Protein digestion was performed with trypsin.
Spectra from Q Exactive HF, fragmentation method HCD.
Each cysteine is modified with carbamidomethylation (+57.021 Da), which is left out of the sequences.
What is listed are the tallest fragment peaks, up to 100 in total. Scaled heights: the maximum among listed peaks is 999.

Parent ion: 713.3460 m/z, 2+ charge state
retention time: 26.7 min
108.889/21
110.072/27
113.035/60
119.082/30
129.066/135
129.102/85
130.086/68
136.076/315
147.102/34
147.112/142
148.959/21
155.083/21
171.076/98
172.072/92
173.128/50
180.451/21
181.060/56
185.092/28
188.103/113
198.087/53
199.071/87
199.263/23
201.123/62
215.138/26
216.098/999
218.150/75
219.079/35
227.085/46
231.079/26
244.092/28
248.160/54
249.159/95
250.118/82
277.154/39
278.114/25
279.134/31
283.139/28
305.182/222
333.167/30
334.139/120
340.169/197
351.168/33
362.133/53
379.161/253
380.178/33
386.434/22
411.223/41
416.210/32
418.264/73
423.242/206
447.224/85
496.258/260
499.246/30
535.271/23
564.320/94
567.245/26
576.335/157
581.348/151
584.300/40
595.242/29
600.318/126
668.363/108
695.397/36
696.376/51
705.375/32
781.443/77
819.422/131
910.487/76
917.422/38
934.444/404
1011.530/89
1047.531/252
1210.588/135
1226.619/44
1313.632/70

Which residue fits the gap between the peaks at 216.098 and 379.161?
The difference is 163.063, which corresponds to tyrosine (Y), residue mass 163.063.

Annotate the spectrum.
216.098 [b2], 934.444 [y9], 136.076 [imm(Y)], 379.161 [b3], 1047.531 [y10], 305.182 [y3], 576.335 [y6], 147.112 [y1], 1210.588 [y11], 819.422 [y8], 188.103 [a2], 249.159 [int. YI-CO], 199.071 [b2-NH3], 129.102 [y1-H2O], 250.118 [int. NY-CO], 218.150 [y2], 418.264 [y4], 130.086 [y1-NH3], 201.123 [y2-NH3], 198.087 [b2-H2O], 362.133 [b3-NH3], 277.154 [int. YI], 917.422 [y9-NH3], 351.168 [a3], 705.375 [y7], 244.092 [int. NE], 215.138 [int. TI], 278.114 [int. NY]

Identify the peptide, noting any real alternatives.
TNYIDNEGTISAK, 99%

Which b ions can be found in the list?
b2 and b3.